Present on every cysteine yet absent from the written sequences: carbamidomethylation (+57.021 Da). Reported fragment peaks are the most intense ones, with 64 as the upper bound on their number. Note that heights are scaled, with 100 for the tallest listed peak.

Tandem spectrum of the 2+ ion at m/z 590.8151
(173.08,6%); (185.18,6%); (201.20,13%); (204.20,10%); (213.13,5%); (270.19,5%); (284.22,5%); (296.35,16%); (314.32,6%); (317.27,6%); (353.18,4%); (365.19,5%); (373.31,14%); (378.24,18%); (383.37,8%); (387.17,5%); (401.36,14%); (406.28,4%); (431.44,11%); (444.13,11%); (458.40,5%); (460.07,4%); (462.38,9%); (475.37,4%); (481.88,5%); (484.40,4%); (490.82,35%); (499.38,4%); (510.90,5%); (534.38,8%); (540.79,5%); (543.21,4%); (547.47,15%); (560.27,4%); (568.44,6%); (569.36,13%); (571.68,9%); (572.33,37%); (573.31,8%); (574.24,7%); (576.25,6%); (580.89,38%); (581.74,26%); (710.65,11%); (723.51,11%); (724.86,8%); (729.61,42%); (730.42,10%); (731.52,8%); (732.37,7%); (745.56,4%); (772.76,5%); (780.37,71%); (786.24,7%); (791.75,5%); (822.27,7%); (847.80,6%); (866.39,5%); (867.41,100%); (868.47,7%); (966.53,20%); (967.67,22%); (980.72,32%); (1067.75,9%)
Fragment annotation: none
Proposed peptide: no confident match
Measured neutral mass: 1179.616 Da

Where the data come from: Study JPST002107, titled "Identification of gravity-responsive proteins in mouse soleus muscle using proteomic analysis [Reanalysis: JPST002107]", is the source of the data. Organism of origin: Mus musculus. Protease used: trypsin. Instrument = LTQ Orbitrap Elite; fragmentation = CID. Expect fragment mass errors of up to 0.5 m/z.